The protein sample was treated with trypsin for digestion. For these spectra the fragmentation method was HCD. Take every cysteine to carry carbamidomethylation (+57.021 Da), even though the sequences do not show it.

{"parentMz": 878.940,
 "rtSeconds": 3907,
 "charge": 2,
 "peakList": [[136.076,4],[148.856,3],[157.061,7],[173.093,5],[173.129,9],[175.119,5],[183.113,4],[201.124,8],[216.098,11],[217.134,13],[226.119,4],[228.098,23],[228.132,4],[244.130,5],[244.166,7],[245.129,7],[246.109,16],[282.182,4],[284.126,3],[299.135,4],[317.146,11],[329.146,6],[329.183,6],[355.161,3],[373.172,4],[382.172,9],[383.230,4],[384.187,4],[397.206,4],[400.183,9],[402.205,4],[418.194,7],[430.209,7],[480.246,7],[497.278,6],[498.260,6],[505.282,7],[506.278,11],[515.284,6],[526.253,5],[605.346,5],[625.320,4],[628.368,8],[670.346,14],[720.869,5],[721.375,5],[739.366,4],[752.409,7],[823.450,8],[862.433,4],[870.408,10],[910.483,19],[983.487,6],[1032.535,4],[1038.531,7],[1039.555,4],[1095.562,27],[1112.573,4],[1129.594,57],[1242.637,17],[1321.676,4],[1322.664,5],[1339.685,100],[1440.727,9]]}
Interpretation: SSAATPFGQSAFVSMLR, secure, 99%
Molecular formula: C77H121N21O24S | Share of listed intensity explained: 61% | Bond coverage: 11 of 16 | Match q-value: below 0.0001
Peak labels:
157.061	b2-H2O
173.093	int AT
175.119	y1
216.098	int QS
217.134	int PF-CO
226.119	int AAT-H2O
228.098	b3-H2O
244.130	int AAT
245.129	int PF
246.109	b3
299.135	b4-H2O
317.146	b4
400.183	b5-H2O
418.194	b5
430.209	int PFGQ
506.278	y4
605.346	y5
670.346	y12(2+)
720.869	y13(2+)
721.375	y13(2+) M+1
752.409	y6
823.450	y7
910.483	y8
1095.562	y10
1242.637	y11
1321.676	y12-H2O
1322.664	y12-NH3
1339.685	y12
1440.727	y13
Probably mixed in: LSVTNIPGIEEVNMIK (2+, m/z 878.98): b2 201.124, y4 505.282, b5 515.284, b6 628.368, y7 862.433, y9 1032.535, y10 1129.594